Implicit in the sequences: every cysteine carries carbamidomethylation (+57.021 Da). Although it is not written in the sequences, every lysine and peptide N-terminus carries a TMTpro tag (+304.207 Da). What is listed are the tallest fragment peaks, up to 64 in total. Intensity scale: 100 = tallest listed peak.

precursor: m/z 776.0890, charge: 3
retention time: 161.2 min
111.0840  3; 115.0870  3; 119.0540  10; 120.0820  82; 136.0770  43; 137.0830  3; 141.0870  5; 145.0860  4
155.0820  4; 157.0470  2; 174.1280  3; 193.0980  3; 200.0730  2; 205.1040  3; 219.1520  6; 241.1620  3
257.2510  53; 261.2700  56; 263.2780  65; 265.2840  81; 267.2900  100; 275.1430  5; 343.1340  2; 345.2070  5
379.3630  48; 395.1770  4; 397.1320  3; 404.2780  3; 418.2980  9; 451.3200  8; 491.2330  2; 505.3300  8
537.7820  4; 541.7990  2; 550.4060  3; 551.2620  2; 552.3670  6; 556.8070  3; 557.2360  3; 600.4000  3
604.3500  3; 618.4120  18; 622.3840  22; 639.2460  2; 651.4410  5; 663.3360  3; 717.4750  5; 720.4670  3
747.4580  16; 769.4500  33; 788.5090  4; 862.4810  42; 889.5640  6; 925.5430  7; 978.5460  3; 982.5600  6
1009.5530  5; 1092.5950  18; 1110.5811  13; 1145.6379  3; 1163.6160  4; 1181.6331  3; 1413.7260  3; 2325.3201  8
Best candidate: LSIEDFTAYGGVFGNK
Conf.: 99%
Close rivals: none
Elemental formula: C95[13C]14H166N20[15N]4O31
Monoisotopic mass: 2325.2502 Da
Precursor mass error: -2.2 ppm
Explained intensity: 37%
Bond coverage: 12 of 15
Residues the ladder does not order: T7-A8, G11-V12, G14-N15
Peak assignments:
120.08	F immonium
136.08	Y immonium
418.30	b1
451.32	y1
505.33	b2
600.40	b3-H2O
618.41	b3
622.38	y3
747.46	b4
769.45	y4
862.48	b5
925.54	y6
982.56	y7
1009.55	b6
1092.60	b7-H2O
1145.64	y8
1163.62	b8-H2O
1181.63	b8

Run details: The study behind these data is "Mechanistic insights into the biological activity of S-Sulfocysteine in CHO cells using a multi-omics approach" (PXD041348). The specimen is from Cricetulus griseus. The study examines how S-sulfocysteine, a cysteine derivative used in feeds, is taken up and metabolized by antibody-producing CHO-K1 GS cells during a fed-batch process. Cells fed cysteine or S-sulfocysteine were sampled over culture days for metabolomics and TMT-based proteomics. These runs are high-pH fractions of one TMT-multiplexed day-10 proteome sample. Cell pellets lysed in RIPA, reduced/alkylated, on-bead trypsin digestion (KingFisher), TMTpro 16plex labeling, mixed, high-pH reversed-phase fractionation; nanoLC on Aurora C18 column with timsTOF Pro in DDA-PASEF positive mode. Conditions of this sample: run type: fraction series; strain: CHO-K1 GS; material: cells; extract: tryptic peptides, high pH reversed-phase fraction; fraction: fraction 4. Digest: trypsin. Instrument | timsTOF Pro.